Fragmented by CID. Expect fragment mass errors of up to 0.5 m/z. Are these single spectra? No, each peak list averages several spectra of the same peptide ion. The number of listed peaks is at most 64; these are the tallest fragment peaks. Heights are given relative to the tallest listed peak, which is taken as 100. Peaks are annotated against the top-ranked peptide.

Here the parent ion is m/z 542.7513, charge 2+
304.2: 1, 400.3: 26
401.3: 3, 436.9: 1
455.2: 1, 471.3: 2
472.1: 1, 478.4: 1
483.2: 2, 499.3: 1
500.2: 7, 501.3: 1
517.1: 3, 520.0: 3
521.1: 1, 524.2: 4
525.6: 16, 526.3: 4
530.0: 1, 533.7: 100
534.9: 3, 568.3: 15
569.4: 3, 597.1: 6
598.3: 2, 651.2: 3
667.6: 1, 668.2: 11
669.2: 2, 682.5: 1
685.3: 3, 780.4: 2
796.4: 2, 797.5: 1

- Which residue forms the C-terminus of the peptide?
  Arginine [R].

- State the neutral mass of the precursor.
  1083.488 Da = 2 × (m/z − 1.00728).

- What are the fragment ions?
  400.3 [y3] | 401.3 [y3 isotope] | 500.2 [b4-NH3] | 501.3 [b4-NH3 isotope] | 517.1 [b4] | 533.7 [prec-H2O++] | 568.3 [y5] | 569.4 [y5 isotope] | 668.2 [b6-NH3] | 669.2 [b6-NH3 isotope] | 685.3 [b6] | 796.4 [y7] | 797.5 [y7 isotope]

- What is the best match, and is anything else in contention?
  QC[Carbamidomethyl]NNPAPQR
Confidence: high, 99%

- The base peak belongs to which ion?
  The signal at m/z 533.7 is annotated prec-H2O++: the whole peptide after loss of water.